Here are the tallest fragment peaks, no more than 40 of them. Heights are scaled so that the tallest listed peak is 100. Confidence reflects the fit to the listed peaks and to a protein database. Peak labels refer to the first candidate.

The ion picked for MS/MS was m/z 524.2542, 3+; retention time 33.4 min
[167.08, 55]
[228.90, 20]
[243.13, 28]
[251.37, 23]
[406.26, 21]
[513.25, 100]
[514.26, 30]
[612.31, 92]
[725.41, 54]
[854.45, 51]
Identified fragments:
- 513.25: y5
- 612.31: y6 +V
- 725.41: y7 +I
- 854.45: y8 +E
- 243.13: internal LE
Leading candidate: EMDDLLEIVGGSHR
Confidence in the match: 90%
PTMs: none; Molecular formula: C65H107N19O24S; Precursor mass error: -3.1 ppm; Cleavages seen: 4 of 13; Source protein: Glycerol-3-phosphate dehydrogenase (CPZ25_007525, A0A4P9C951); Residues: 235-248; Species: Eubacterium maltosivorans; Precursor neutral mass: 1569.741 Da; Order not shown by the fragments: E1-L6, G10-R14

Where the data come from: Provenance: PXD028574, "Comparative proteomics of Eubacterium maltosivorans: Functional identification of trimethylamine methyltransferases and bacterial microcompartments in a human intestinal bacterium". The analysed material came from Eubacterium maltosivorans. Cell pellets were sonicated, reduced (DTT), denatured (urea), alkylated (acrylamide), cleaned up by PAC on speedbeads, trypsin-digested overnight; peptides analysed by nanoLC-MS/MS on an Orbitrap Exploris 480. Recorded for this sample: material: cells; medium: basal medium with 2.5 g/L peptone and 2.5 g/L yeast extract; treatment: carnitine; dose: 20 mM; time: late exponential phase. The enzyme used for digestion was trypsin. Acquired on Orbitrap Exploris 480 with HCD.